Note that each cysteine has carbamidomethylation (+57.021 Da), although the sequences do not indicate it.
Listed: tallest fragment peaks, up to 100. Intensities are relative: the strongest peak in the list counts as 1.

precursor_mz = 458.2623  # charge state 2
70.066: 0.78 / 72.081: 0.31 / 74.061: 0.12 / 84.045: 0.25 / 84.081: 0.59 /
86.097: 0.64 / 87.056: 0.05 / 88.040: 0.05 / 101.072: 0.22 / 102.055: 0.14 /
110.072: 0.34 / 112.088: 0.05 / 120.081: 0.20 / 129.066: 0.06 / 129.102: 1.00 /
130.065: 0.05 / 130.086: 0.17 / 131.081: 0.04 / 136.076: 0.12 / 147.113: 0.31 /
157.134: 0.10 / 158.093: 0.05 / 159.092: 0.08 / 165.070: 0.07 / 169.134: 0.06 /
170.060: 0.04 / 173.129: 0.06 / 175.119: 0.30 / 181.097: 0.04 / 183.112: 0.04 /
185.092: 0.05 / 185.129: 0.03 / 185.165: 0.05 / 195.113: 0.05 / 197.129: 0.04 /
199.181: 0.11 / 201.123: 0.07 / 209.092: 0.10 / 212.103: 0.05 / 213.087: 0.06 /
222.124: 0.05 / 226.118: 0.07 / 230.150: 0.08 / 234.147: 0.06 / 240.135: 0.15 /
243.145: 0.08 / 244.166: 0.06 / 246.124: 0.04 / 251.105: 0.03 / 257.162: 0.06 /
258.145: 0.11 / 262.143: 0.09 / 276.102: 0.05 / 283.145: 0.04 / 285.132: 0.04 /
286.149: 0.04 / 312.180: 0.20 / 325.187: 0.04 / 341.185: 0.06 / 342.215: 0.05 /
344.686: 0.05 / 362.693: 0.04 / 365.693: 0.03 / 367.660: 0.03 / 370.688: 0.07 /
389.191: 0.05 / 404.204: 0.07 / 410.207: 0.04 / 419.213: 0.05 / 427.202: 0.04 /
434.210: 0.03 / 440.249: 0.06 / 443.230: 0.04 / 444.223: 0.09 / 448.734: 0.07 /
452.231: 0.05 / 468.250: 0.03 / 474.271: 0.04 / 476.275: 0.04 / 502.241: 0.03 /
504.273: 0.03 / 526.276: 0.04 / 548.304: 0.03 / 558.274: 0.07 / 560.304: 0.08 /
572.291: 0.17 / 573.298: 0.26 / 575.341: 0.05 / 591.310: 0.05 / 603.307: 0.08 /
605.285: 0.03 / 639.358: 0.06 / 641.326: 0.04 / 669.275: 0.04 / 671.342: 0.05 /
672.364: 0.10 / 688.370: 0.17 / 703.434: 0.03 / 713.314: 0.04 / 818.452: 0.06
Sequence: PDKVELSK, 70% or other, 30%
Peak labels: 70.066: P immonium, 72.081: V immonium, 84.045: E-18 immonium, 84.081: K-17 immonium, 86.097: L/I immonium, 88.040: D immonium, 102.055: E immonium, 129.102: y1-18, 130.086: y1-17, 147.113: y1, 185.092: a2, 213.087: b2, 234.147: y2, 341.185: b3, 440.249: b4, 476.275: y4, 575.341: y5, 703.434: y6, 818.452: y7

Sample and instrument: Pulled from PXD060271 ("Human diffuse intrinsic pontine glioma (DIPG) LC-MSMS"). Sample origin: Homo sapiens. Experimental condition: material: cells; extract: anti-Flag immunoprecipitation. Proteins were digested with trypsin. Setup: Q Exactive HF, HCD.